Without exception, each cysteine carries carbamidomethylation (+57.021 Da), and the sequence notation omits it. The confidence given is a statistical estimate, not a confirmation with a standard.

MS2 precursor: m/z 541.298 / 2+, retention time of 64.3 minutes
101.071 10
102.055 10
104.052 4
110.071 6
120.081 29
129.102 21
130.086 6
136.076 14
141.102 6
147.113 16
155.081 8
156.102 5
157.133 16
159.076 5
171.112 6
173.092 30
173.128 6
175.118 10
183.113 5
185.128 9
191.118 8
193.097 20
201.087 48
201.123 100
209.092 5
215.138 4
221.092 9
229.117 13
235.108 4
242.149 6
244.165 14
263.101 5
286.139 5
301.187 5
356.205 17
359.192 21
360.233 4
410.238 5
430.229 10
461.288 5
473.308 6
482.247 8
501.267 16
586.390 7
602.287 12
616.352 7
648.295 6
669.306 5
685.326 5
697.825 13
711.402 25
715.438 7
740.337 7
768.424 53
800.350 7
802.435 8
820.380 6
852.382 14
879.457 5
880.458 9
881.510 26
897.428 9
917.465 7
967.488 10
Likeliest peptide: AEIGPIAAPDK
Confidence: secure
Mods: none | Molecular formula: C48H80N12O16 | Calculated monoisotopic mass: 1080.5815 Da | Cleavages seen: 7 of 10
Peak identities: 102.06 E immonium, 129.10 y1-H2O, 130.09 y1-NH3, 147.11 y1, 173.09 a2, 201.09 b2, 356.21 y7 2+, 359.19 y3, 430.23 y4, 501.27 y5, 711.40 y7, 768.42 y8, 881.51 y9, 917.47 b10-H2O

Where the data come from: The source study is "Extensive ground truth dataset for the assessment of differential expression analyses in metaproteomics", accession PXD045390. Enzymatic digestion was performed using trypsin. How were the spectra acquired? On Orbitrap Exploris 480, using HCD.